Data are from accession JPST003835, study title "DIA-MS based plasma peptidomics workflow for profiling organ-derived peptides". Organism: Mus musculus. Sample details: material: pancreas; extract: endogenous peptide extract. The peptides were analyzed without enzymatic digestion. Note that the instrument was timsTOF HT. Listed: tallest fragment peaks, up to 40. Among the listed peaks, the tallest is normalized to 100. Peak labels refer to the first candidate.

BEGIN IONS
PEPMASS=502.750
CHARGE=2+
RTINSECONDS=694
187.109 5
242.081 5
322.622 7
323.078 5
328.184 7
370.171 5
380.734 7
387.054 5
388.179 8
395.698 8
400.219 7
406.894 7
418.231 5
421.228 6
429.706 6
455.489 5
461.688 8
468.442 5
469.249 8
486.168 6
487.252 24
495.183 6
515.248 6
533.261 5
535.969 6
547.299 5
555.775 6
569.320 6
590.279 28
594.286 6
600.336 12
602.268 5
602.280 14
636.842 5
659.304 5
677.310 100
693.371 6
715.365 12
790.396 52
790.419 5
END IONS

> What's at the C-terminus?
Glycine, symbol G.

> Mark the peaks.
418.231: y4
533.261: y5
590.279: y6
677.310: y7
790.396: y8
395.698: y8^2+
328.184: b3
715.365: b7
400.219: y4-H2O
515.248: y5-H2O
659.304: y7-H2O
187.109: a2

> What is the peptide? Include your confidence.
DVISGDKVDG
Match probability: 99%